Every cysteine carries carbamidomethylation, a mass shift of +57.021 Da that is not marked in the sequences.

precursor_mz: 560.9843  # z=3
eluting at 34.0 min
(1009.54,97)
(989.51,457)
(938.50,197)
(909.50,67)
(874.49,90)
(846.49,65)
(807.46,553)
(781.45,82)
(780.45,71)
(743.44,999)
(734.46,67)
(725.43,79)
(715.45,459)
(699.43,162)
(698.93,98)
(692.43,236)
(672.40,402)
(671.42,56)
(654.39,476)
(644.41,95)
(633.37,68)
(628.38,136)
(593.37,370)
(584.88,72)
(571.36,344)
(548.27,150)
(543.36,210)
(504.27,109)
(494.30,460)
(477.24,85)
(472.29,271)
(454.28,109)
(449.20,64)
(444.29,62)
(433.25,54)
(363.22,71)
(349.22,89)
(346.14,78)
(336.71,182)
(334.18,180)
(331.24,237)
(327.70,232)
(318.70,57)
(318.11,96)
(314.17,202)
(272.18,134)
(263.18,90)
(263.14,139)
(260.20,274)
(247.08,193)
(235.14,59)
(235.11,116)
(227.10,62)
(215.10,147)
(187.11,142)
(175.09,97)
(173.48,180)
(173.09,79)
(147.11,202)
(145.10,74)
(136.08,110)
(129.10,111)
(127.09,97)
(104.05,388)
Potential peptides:
- RK[+86.0368]TVTAMDVVYALK - 90%
Modified residues: hydroxyisobutyrylation on K2
Elemental formula: C75H129N19O22S
Error: +1.8 ppm
Bond coverage: 11 of 13
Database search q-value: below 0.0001
Observed mass: 1679.931 Da
Residues the ladder does not order: R1-T3
Assigned peaks:
147.11	y1
260.20	y2
331.24	y3
494.30	y4
593.37	y5
692.43	y6
807.46	y7
938.50	y8
1009.54	y9
472.29	b3
571.36	b4
672.40	b5
336.71	b5²⁺
743.44	b6
874.49	b7
989.51	b8
129.10	y1-H2O
454.28	b3-H2O
654.39	b5-H2O
327.70	b5-H2O²⁺
725.43	b6-H2O
363.22	b6-H2O²⁺
444.29	a3
543.36	a4
644.41	a5
715.45	a6
846.49	a7
145.10	internal TA-CO
173.09	internal TA
187.11	internal DV-CO
215.10	internal DV
235.11	internal YA
235.14	internal VY-CO
247.08	internal MD
263.14	internal VY
314.17	internal DVV
318.11	internal AMD
334.18	internal VYA
346.14	internal MDV
433.25	internal VVYA
477.24	internal DVVY
104.05	Imm-M
136.08	Imm-Y

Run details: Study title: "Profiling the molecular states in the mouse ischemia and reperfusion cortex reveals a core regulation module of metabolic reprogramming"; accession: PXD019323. Species of origin: Mus musculus. Brain tissue lysed in 8 M urea, reduced, alkylated, trypsin digested; lactylpeptides enriched with pan anti-lactyllysine antibody beads; nanoLC (EASY-nLC 1000, 15 cm C18) on Q Exactive Plus, DDA top 12. Digestion: trypsin. The instrument in this experiment was Q Exactive Plus; ions were fragmented by HCD.